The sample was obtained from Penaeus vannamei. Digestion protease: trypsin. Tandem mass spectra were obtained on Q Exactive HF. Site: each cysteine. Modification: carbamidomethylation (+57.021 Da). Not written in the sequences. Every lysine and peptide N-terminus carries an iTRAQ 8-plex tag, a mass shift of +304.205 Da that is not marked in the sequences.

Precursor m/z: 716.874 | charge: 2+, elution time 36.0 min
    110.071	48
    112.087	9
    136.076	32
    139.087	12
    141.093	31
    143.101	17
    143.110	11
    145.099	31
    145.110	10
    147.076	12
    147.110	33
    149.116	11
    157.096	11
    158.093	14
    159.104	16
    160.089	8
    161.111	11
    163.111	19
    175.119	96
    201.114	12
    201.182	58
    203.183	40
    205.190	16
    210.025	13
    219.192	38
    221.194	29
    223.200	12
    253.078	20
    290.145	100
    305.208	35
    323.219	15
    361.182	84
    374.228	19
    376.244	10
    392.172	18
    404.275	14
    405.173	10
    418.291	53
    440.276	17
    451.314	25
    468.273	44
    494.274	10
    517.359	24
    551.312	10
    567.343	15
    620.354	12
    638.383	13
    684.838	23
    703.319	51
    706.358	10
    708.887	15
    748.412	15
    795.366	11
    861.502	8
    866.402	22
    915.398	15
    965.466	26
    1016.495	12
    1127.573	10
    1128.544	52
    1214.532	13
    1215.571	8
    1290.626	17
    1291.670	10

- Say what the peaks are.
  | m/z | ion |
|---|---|
| 175.119 | y1 +R |
| 361.182 | y3 +GE |
| 795.366 | y7 |
| 866.402 | y8 +A |
| 965.466 | y9 +V |
| 468.273 | b1 +Y |
| 567.343 | b2 +V |
| 638.383 | b3 +A |
| 158.093 | y1-NH3 |
| 440.276 | a1 |
| 112.087 | imm(R-NH3) |
| 136.076 | imm(Y) |

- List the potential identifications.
  1. YVAFTADGER, near certain, 99%

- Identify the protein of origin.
  Bip (C7M84_015661, A0A423SQ51), residues 80 to 89; it is shared, with other genes numbering 1.

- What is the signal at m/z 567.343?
  For m/z 567.343, the assignment is b2: the first 2 residues (YV), charge 1+.

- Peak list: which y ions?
  y1, y3, y7, y8 and y9.

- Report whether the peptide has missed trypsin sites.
  There are none.